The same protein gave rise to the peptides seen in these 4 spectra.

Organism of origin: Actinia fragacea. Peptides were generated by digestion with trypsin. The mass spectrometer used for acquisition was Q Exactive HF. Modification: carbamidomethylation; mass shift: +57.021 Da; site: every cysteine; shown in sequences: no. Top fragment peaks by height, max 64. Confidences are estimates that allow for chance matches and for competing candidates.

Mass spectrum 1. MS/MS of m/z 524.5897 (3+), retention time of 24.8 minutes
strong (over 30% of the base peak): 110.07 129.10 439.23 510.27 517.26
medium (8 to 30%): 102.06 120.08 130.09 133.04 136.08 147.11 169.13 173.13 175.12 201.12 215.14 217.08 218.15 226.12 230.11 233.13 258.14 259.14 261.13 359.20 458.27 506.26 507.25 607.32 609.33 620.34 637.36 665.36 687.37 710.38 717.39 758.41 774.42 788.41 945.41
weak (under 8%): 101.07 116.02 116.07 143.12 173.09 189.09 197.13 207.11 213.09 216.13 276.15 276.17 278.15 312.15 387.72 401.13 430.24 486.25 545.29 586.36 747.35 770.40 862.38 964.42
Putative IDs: {"SKDTLSDDTVAYTR": "98%"}
Fragment matches:
ion	m/z
y_1	175.12
y_2	276.17
y_3	439.23
y_4	510.27
y_5	609.33
y_6	710.38
b_2	216.13
b_5	545.29
b_7	747.35
b_8	862.38
y_2-NH3	259.14
b_9-H2O	945.41
imm Y	136.08

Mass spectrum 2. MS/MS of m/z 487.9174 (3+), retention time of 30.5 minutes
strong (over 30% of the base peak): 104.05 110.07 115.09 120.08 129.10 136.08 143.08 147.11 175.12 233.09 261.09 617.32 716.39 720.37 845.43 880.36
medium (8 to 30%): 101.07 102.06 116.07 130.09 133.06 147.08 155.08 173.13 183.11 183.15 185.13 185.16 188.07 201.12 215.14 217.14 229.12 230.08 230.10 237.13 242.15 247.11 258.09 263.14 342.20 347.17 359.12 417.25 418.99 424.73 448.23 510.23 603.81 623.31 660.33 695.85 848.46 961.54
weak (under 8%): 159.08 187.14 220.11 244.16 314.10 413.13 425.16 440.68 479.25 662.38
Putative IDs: {"AANDELKPLYGDR": "99%"}
Fragment matches:
ion	m/z
y_1	175.12
y_3	347.17
y_4	510.23
y_5	623.31
y_6	720.37
y_7	848.46
y_7^2	424.73
y_8	961.54
y_11^2	660.33
y_12^2	695.85
b_2	143.08
y_4-NH3^2	247.11
a_2	115.09
internal NDE	359.12
imm E	102.06
imm Y	136.08

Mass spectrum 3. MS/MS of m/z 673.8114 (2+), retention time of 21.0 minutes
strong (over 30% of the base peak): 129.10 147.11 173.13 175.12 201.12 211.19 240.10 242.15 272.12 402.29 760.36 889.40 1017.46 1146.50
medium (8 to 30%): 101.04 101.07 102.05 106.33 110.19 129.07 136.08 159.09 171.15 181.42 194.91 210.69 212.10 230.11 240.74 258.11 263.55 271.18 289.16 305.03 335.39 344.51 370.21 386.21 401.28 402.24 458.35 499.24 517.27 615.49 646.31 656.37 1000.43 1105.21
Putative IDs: {"SLEQENEDLNR": "99%"}
Fragment matches:
ion	m/z
y_1	175.12
y_2	289.16
y_3	402.24
y_4	517.27
y_5	646.31
y_6	760.36
y_7	889.40
y_8	1017.46
y_9	1146.50
b_2	201.12
y_8-NH3	1000.43
a_2	173.13
imm Q	101.07
imm E	102.05

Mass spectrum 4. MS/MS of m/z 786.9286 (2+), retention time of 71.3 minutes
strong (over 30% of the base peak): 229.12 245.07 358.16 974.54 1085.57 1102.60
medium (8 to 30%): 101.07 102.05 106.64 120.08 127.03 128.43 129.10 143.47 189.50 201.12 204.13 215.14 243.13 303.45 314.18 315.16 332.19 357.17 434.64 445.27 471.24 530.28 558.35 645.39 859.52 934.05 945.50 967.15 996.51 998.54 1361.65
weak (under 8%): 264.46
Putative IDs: {"IDELQDTLSLLQGK": "99%"}
Fragment matches:
ion	m/z
y_2	204.13
y_3	332.19
y_4	445.27
y_5	558.35
y_6	645.39
y_8	859.52
y_9	974.54
y_10	1102.60
b_2	229.12
b_3	358.16
b_4	471.24
y_1-H2O	129.10
y_3-H2O	314.18
y_3-NH3	315.16
y_10-NH3	1085.57
a_2	201.12
internal TL	215.14
internal EL	243.13
internal DE	245.07
internal LQD	357.17
imm Q	101.07
imm E	102.05

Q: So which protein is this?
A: Major antigen-like (LOC116302482, A0A6P8ILJ0, Actinia tenebrosa).